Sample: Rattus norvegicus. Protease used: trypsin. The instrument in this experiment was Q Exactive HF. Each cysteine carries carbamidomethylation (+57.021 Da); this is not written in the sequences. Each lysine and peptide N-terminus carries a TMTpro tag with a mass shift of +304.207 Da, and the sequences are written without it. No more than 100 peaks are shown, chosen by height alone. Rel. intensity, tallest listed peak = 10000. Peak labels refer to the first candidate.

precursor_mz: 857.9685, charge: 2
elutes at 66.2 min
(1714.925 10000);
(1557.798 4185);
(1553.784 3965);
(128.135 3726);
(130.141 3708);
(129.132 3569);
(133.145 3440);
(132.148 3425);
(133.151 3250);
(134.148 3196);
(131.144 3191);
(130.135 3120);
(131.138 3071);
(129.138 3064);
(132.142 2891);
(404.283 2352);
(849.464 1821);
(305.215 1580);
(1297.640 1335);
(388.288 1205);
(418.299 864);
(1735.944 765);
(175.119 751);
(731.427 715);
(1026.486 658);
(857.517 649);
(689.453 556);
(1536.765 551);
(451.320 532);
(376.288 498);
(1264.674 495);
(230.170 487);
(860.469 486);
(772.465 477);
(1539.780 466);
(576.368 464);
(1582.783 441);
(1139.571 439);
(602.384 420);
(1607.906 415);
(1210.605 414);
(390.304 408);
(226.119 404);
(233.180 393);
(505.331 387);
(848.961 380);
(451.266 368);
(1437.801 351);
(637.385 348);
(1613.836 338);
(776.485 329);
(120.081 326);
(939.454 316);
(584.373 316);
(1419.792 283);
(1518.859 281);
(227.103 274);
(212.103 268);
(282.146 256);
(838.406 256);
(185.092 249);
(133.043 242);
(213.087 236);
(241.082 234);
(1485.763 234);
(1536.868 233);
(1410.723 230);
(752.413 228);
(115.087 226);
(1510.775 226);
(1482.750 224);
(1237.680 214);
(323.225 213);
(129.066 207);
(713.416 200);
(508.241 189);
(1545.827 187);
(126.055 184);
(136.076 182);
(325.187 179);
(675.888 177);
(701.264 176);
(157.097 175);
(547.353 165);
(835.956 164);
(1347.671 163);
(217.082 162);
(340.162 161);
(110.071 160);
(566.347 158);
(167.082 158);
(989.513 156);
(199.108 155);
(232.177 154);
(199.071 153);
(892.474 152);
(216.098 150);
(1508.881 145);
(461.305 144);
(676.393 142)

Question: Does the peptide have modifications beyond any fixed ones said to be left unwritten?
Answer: No, none.

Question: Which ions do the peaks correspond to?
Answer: 175.119 y1+ +R | 451.266 y3+ +YL | 838.406 y7+ | 939.454 y8+ +T | 1026.486 y9+ +S | 1139.571 y10+ +L | 1210.605 y11+ +A | 1297.640 y12+ +S | 418.299 b1+ +L | 505.331 b2+ +S | 576.368 b3+ +A | 689.453 b4+ +L | 776.485 b5+ +S | 1264.674 b10+ | 390.304 a1+ | 848.961 precursor-H2O++ | 849.464 precursor-NH3++ | 1714.925 precursor+ | 136.076 imm. Y | 305.215 whole tag | 128.135 tag reporter | 129.132 tag reporter | 129.138 tag reporter | 130.135 tag reporter | 130.141 tag reporter | 131.138 tag reporter | 131.144 tag reporter | 132.142 tag reporter | 132.148 tag reporter | 133.145 tag reporter | 133.151 tag reporter | 134.148 tag reporter

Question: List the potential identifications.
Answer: LSALSTGSNEYLR
How sure: almost certain

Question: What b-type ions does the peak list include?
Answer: b1, b2, b3, b4, b5 and b10.

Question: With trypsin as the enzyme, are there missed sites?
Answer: There are none.

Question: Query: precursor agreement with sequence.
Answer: m/z calculated: 857.9684. Resulting error: +0.1 ppm.

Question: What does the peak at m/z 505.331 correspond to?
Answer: The m/z 505.331 peak is b2+, meaning the first 2 residues (LS), charge 1+.